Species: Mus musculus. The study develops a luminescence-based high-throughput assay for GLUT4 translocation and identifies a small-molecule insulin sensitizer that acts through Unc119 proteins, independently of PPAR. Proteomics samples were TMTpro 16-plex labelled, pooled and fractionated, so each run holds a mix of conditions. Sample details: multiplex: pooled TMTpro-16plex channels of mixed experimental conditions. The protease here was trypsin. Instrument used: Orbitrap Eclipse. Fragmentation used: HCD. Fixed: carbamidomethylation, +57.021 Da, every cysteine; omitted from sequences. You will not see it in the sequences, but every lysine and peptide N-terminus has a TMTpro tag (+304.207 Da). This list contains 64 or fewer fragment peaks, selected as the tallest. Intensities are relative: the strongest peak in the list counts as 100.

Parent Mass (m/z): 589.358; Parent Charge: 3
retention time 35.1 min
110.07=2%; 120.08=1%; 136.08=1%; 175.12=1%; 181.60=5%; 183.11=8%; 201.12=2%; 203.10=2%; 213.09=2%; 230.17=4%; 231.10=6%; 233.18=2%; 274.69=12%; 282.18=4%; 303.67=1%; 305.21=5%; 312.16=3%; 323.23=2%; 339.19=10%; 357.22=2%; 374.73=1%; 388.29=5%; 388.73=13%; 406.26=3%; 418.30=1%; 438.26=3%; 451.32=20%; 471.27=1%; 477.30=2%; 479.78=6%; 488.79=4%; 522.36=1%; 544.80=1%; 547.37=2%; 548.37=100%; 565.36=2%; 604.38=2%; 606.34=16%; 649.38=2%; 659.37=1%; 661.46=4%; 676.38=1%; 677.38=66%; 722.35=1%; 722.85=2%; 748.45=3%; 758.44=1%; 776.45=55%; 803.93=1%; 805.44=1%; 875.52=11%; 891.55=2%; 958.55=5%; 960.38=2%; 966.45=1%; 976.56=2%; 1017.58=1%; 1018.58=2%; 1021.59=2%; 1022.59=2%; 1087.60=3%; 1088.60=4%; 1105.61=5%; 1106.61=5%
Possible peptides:
#1 TAEAVVTEIPK (prob. 99%)
PTMs: only the fixed ones
Explained intensity: 78%
Bond coverage: 10 of 10
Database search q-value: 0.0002
Species: Mus musculus
Neutral mass: 1765.052 Da
Residues whose order the peaks leave open: none
Interpreted peaks: 183.11 (int(VT-H2O)); 201.12 (int(VT)); 203.10 (int(TE-CO)); 213.09 (int(TE-H2O)); 231.10 (int(TE)); 274.69 (y_2++); 305.21 (tag ion); 406.26 (b_1+); 451.32 (y_1+); 477.30 (b_2+); 548.37 (y_2+); 606.34 (b_3+); 649.38 (a_4+); 659.37 (b_4-H2O+); 661.46 (y_3+); 677.38 (b_4+); 748.45 (a_5+); 758.44 (b_5-H2O+); 776.45 (b_5+); 875.52 (b_6+); 891.55 (y_5+); 958.55 (b_7-H2O+); 976.56 (b_7+); 1087.60 (b_8-H2O+); 1088.60 (b_8-H2O+ M+1); 1105.61 (b_8+); 1106.61 (b_8+ M+1)